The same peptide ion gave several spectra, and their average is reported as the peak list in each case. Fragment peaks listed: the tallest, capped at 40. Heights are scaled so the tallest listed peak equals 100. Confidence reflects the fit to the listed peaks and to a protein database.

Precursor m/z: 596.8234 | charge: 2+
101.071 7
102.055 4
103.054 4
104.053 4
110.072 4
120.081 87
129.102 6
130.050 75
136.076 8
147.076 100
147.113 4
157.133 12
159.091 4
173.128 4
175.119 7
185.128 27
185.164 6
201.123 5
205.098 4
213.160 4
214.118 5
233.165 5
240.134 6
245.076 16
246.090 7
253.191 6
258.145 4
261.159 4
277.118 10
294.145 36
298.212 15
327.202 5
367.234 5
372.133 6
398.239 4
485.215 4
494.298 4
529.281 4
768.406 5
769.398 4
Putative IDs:
1) IAIVNMGSLFQ (prob. 0.90)
Mods: none
Calculated monoisotopic mass: 1191.6322 Da
Share of listed intensity explained: 84%
From protein: Chaperone protein Skp (skp, P0AEU7)
Protein positions: 24-34
Taxon: Escherichia coli
Stretches of unproven order: I1-A2, V4-L9
Peak annotations: y1 (147.076); y2 (294.145); b2 (185.128); b3 (298.212); y1-NH3 (130.050); y2-NH3 (277.118); b5-NH3 (494.298); b8-H2O (768.406); b8-NH3 (769.398); a2 (157.133); internal SL-CO (173.128); internal IV-CO (185.164); internal SL (201.123); internal IV (213.160); internal VN (214.118); internal LF-CO (233.165); internal GSL-H2O (240.134); internal NM (246.090); internal GSL (258.145); internal LF (261.159); internal IVN (327.202); internal AIVN (398.239); immonium Q (101.071); immonium M (104.053); immonium F (120.081)

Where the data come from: Origin (species): Escherichia coli. Note that fragmentation was by HCD.